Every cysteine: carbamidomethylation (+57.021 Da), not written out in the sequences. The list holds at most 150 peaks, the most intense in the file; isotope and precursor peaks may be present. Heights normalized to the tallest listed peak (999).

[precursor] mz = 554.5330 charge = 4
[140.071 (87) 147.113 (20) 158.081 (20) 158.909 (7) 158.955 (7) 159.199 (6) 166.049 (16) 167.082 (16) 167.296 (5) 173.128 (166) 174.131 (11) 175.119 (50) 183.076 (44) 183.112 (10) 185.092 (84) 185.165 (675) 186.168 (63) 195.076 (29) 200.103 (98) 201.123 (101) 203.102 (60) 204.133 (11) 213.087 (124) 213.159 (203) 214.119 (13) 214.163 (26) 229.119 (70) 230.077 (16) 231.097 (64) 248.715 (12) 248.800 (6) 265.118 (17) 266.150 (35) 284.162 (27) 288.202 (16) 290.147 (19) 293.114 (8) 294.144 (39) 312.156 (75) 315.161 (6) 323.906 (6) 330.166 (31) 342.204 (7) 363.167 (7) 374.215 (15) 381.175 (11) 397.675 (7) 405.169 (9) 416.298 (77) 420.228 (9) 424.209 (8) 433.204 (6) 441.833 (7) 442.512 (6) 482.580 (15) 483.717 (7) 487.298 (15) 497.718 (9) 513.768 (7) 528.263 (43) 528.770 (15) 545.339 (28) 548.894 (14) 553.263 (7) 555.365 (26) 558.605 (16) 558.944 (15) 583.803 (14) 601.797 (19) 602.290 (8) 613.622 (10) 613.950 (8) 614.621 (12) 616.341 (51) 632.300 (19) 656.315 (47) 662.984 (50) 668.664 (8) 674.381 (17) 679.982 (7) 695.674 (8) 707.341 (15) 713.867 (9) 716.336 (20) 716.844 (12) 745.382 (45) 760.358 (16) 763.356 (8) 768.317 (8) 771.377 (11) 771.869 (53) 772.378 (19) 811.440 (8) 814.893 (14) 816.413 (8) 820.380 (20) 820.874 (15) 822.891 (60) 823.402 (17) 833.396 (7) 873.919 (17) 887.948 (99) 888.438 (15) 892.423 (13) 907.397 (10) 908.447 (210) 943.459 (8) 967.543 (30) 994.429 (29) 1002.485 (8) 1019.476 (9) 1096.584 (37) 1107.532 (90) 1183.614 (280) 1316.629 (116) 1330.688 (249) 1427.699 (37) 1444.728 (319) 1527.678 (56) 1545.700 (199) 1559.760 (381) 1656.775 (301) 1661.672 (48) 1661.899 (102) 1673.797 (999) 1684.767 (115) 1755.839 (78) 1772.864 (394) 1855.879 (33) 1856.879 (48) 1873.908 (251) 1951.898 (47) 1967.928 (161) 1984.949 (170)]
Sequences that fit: {"LVETVNN[Deamidated]NFSERHEEIRK": "85%", "LVETVN[Deamidated]NNFSERHEEIRK": "10%"}
These differ only in where the modification sits.
Modifications: deamidation on N7; Formula: C94H151N29O33; Precursor error: -0.0 ppm; Backbone bonds with an ion: 15 of 17; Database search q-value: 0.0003; Species: Caenorhabditis elegans
Marked peaks for the leading candidate: 147.113 y1; 173.128 TV-CO internal; 174.131 TV-CO internal isotope; 183.112 TV-H2O internal; 185.165 a2; 186.168 a2 isotope; 201.123 TV internal; 203.102 ET-CO internal; 213.087 ET-H2O internal; 213.159 b2; 214.119 VN internal; 214.163 b2 isotope; 229.119 VE internal; 230.077 NN[Deamidated] internal; 231.097 ET internal; 312.156 VET-H2O internal; 330.166 VET internal; 342.204 b3; 416.298 y3; 545.339 y4; 558.605 y13(3+); 558.944 y13(3+) isotope; 583.803 y9-NH3(2+); 674.381 y5; 713.867 y11-H2O(2+); 771.869 y12-NH3(2+); 811.440 y6; 967.543 y7; 1096.584 y8; 1183.614 y9; 1330.688 y10; 1427.699 y11-NH3; 1444.728 y11; 1559.760 y12; 1656.775 y13-NH3; 1673.797 y13; 1755.839 y14-NH3; 1772.864 y14; 1856.879 y15-NH3; 1873.908 y15; 1984.949 y16-H2O

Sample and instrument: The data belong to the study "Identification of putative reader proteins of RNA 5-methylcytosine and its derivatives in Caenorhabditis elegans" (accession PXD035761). Sampled organism(s): Caenorhabditis elegans. Proteolysis was carried out with trypsin. Acquisition was done on Q Exactive. The peak lists were processed by MaxQuant, which moves fragments of known charge to their 1+ m/z.